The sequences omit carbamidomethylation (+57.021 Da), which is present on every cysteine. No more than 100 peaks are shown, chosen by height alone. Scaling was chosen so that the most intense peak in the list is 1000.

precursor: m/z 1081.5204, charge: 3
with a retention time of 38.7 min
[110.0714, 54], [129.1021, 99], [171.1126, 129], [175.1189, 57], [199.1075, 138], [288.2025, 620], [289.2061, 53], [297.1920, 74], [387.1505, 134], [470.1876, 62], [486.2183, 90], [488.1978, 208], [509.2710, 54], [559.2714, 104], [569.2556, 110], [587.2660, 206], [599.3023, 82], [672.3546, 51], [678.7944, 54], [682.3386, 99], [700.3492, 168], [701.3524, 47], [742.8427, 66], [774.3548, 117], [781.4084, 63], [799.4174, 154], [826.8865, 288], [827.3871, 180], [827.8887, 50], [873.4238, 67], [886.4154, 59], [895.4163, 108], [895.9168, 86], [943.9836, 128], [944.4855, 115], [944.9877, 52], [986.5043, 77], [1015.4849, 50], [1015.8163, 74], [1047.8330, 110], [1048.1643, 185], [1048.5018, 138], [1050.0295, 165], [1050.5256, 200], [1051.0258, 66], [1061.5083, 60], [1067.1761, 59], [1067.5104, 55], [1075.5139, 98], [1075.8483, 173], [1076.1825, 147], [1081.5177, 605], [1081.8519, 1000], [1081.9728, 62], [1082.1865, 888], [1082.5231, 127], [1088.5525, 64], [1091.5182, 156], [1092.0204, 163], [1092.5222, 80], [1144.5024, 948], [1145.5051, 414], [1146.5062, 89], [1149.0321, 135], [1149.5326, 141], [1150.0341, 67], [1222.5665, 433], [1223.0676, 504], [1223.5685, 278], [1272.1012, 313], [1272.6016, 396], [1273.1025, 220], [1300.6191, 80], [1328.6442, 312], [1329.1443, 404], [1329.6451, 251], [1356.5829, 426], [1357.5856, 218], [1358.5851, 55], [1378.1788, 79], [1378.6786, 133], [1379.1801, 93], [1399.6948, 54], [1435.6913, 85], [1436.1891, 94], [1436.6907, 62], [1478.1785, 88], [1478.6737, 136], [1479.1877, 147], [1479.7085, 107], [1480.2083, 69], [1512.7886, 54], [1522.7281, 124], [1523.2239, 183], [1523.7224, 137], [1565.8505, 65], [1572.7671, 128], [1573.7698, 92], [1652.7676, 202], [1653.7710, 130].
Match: TPSSDVLVFDYTKHPAKPDPSGECNPDLR
Posterior probability: 99%
Not ruled out: nothing close
Modifications: only the fixed ones
Elemental formula: C141H216N38O48S
Theoretical neutral mass: 3241.5350 Da
Mass error: +1.3 ppm
Share of listed intensity explained: 95%
Cleavages seen: 17 of 28
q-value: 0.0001
From protein: Histone-binding protein RBBP7 (RBBP7, Q16576)
Location: 143-171
Matched peaks: 110.0714: imm. H, 171.1126: a_2, 175.1189: y_1, 199.1075: b_2, 288.2025: y_2, 289.2061: y_2 13C, 297.1920: int(PAK), 387.1505: int(PSSD), 470.1876: b_5-H2O, 486.2183: int(PSSDV), 488.1978: b_5, 509.2710: int(PAKPD), 559.2714: a_6, 569.2556: b_6-H2O, 587.2660: b_6, 599.3023: int(PSSDVL), 672.3546: a_7, 678.7944: y_12++, 682.3386: b_7-H2O, 700.3492: b_7, 701.3524: b_7 13C, 742.8427: y_13++, 774.3548: y_6, 781.4084: b_8-H2O, 799.4174: b_8, 826.8865: y_15++, 827.3871: y_15++ 13C, 827.8887: y_15++ 13C2, 886.4154: y_16-H2O++, 895.4163: y_16++, 895.9168: y_16++ 13C, 943.9836: b_17++, 944.4855: b_17++ 13C, 944.9877: b_17++ 13C2, 1015.4849: y_27+++, 1015.8163: y_27+++ 13C, 1047.8330: y_28+++, 1048.1643: y_28+++ 13C, 1048.5018: y_28+++ 13C2, 1050.0295: b_19++, 1050.5256: b_19++ 13C, 1051.0258: b_19++ 13C2, 1061.5083: b_10, 1075.5139: prec-H2O+++, 1075.8483: prec-H2O+++ 13C, 1076.1825: prec-H2O+++ 13C2, 1081.5177: prec+++, 1081.8519: prec+++ 13C, 1082.1865: prec+++ 13C2, 1082.5231: prec+++ 13C3, 1091.5182: y_19++, 1092.0204: y_19++ 13C, 1092.5222: y_19++ 13C2, 1144.5024: y_10, 1145.5051: y_10 13C, 1146.5062: y_10 13C2, 1149.0321: y_20++, 1149.5326: y_20++ 13C, 1150.0341: y_20++ 13C2, 1222.5665: y_21++, 1223.0676: y_21++ 13C, 1223.5685: y_21++ 13C2, 1272.1012: y_22++, 1272.6016: y_22++ 13C, 1273.1025: y_22++ 13C2, 1328.6442: y_23++, 1329.1443: y_23++ 13C, 1329.6451: y_23++ 13C2, 1356.5829: y_12, 1357.5856: y_12 13C, 1358.5851: y_12 13C2, 1378.1788: y_24++, 1378.6786: y_24++ 13C, 1379.1801: y_24++ 13C2, 1435.6913: y_25++, 1436.1891: y_25++ 13C, 1436.6907: y_25++ 13C2, 1478.1785: b_27++, 1478.6737: b_27++ 13C, 1479.1877: b_27++ 13C2, 1522.7281: y_27++, 1523.2239: y_27++ 13C, 1523.7224: y_27++ 13C2, 1572.7671: b_14-H2O, 1573.7698: b_14-H2O 13C, 1652.7676: y_15, 1653.7710: y_15 13C

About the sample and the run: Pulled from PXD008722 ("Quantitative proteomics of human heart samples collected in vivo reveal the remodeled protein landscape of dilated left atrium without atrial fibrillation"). Source species: Homo sapiens. The sample: material: right atrium biopsy; clinical group: mitral valve regurgitation; fraction: 2. Protease: trypsin. These are HCD spectra acquired on Q Exactive.